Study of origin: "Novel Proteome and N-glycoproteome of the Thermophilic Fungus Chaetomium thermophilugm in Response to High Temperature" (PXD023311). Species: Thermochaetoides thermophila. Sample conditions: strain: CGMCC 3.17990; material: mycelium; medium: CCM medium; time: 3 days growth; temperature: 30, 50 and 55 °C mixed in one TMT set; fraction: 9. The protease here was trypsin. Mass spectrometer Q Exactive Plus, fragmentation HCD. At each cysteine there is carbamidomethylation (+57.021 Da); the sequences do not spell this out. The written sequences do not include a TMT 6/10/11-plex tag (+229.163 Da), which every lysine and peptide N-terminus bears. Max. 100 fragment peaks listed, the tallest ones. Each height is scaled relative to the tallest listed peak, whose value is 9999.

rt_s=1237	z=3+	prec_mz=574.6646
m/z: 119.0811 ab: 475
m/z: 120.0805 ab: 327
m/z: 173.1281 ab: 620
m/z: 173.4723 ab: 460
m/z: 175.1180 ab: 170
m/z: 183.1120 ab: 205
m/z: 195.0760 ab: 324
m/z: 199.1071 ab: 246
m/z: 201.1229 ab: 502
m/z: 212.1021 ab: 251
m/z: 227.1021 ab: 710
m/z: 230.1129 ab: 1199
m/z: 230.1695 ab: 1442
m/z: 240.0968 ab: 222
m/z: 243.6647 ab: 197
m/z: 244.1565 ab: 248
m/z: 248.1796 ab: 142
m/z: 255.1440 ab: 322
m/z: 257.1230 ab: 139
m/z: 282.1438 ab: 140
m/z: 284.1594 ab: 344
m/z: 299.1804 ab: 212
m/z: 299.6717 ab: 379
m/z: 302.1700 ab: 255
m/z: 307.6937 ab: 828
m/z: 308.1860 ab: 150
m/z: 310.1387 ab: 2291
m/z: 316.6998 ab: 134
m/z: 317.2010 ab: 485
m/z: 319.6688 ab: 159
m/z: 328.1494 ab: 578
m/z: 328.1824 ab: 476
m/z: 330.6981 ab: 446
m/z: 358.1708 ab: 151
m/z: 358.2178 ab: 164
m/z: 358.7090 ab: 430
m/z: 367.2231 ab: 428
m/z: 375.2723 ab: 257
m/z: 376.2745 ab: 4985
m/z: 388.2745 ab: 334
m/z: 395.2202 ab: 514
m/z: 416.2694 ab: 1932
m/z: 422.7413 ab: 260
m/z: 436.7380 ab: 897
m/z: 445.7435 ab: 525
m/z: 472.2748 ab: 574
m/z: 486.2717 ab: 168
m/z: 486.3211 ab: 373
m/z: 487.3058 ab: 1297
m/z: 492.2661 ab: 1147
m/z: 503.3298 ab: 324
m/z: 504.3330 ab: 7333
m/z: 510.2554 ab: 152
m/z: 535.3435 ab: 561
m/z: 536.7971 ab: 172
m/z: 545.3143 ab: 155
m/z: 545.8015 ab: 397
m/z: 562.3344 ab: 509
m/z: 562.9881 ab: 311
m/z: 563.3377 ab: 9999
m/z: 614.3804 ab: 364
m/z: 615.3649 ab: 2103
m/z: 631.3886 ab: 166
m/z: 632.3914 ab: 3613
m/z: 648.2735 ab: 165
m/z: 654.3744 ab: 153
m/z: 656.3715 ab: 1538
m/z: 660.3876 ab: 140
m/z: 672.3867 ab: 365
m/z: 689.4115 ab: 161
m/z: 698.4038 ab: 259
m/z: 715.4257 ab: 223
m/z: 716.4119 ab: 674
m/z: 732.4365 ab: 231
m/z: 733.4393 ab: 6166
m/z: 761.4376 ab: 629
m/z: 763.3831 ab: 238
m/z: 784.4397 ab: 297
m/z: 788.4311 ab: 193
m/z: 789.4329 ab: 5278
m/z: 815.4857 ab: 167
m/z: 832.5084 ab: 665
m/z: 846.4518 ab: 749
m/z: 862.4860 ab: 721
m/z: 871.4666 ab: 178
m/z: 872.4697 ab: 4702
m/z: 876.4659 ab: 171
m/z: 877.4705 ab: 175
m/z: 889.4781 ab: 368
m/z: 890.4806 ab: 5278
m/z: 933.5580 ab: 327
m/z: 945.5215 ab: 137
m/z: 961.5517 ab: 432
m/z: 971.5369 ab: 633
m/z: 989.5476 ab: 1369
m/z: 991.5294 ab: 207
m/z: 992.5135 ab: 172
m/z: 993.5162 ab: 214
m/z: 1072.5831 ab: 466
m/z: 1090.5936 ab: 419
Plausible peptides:
1. SVFPETVTQQK 99%
Mods: only the fixed ones; Calculated monoisotopic mass: 1720.9765 Da; Error: -2.6 ppm; Share of listed intensity explained: 81%; Cleavages seen: 10 of 10; Species: Chaetomium thermophilum; Order not fixed by the main ion series: none
Peak assignments: y1 +K at 376.2745, y2 +Q at 504.3330, y3 +Q at 632.3914, y3^2+ at 316.6998, y4 +T at 733.4393, y4^2+ at 367.2231, y5 +V at 832.5084, y6 +T at 933.5580, b1 +S at 317.2010, b2 +V at 416.2694, b3 +F at 563.3377, b4 +P at 660.3876, b5 +E at 789.4329, b6 +T at 890.4806, b7 +V at 989.5476, b8 +T at 1090.5936, y2-H2O at 486.3211, y2-NH3 at 487.3058, y2-NH3^2+ at 244.1565, y3-H2O at 614.3804, y3-NH3 at 615.3649, y3-NH3^2+ at 308.1860, y4-H2O at 715.4257, y4-NH3 at 716.4119, y4-H2O^2+ at 358.2178, y4-NH3^2+ at 358.7090, y5-NH3 at 815.4857, b6-H2O at 872.4697, b7-H2O at 971.5369, b8-H2O at 1072.5831, a2 at 388.2745, a3 at 535.3435, a5 at 761.4376, a6 at 862.4860, a7 at 961.5517, int. TV-CO at 173.1281, int. TV-H2O at 183.1120, int. PE-CO at 199.1071, int. TV at 201.1229, int. TQ-H2O at 212.1021, int. PE at 227.1021, int. TQ at 230.1129, int. QQ at 257.1230, int. TVT-H2O at 284.1594, int. TVT at 302.1700, int. PET-H2O at 310.1387, int. PET at 328.1494, int. TQQ at 358.1708, Imm-F at 120.0805, tag ion at 230.1695